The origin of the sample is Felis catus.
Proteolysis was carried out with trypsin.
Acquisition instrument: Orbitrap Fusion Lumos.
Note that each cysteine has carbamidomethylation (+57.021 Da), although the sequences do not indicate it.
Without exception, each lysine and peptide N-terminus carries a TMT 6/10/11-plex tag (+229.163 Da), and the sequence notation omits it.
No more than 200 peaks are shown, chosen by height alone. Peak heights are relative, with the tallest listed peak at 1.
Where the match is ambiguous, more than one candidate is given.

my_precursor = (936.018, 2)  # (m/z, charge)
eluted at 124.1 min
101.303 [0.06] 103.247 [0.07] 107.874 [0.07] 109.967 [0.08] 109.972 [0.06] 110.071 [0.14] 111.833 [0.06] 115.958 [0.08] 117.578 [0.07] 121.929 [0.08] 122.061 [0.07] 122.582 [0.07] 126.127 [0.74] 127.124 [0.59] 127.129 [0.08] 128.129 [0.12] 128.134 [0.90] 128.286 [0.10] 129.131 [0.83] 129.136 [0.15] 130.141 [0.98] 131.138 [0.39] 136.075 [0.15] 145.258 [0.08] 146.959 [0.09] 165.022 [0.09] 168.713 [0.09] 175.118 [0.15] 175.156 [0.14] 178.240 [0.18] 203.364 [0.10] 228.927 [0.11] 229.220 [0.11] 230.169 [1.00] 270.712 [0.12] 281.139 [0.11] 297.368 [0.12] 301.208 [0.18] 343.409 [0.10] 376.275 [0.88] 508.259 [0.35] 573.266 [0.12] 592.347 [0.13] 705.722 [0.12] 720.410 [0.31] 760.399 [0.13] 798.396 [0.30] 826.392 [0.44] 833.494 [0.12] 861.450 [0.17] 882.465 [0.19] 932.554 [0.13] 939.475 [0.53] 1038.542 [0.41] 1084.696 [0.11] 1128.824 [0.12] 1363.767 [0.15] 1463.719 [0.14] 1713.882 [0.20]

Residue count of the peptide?
12 residues in total.

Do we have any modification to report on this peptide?
No reportable modification.

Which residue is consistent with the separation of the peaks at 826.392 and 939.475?
Gap of 113.083 observed, consistent with residue mass 113.084 for leucine or isoleucine (L/I).

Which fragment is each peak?
y1 +K = 376.275 | y3 +TD = 592.347 | y4 +Q = 720.410 | y5 +I = 833.494 | y6 +V = 932.554 | y10 = 1363.767 | b2 +YD = 508.259 | b5 +NGF = 826.392 | b6 +I = 939.475 | b7 +V = 1038.542 | a5 = 798.396 | imm Y = 136.075 | intact tag = 230.169 | reporter = 126.127 | reporter = 127.124 | reporter = 127.129 | reporter = 128.129 | reporter = 128.134 | reporter = 129.131 | reporter = 129.136 | reporter = 130.141 | reporter = 131.138

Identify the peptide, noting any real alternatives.
YDNGFIVIQTDK
Probability correct: 99%
Could also be: none

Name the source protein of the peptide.
Anaphylatoxin-like domain-containing protein (A0ABI7X0R5), residues 157 to 168.

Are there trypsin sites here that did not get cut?
No site was missed.

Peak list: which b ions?
b2, b5, b6 and b7.